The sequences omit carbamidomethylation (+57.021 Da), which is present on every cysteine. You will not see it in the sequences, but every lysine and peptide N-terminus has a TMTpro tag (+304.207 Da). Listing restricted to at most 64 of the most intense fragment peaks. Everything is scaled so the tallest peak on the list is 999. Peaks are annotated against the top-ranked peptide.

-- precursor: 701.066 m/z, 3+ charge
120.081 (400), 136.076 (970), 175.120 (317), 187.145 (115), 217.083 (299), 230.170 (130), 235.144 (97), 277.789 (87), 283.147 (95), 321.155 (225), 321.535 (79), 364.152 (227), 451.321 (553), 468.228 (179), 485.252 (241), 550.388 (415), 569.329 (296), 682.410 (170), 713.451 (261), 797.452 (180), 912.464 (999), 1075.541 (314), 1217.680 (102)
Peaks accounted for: 912.464 = b5, 136.076 = imm Y, 451.321 = y1, 550.388 = y2, 1075.541 = b6, 569.329 = b2, 713.451 = y3, 682.410 = b3
Putative peptide: TYIDDYVTLYVK (confidence 0.99)
Calculated mass: 2100.1640 Da | Matched intensity: 59% | Protein match: Beta-mannosidase (Manba, Q8K2I4) | Protein's organism: Mus musculus | Neutral mass: 2100.176 Da

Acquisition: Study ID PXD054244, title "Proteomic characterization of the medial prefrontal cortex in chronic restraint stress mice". The material is from Mus musculus. Protease for the digest: trypsin. MS used: Orbitrap Fusion Lumos.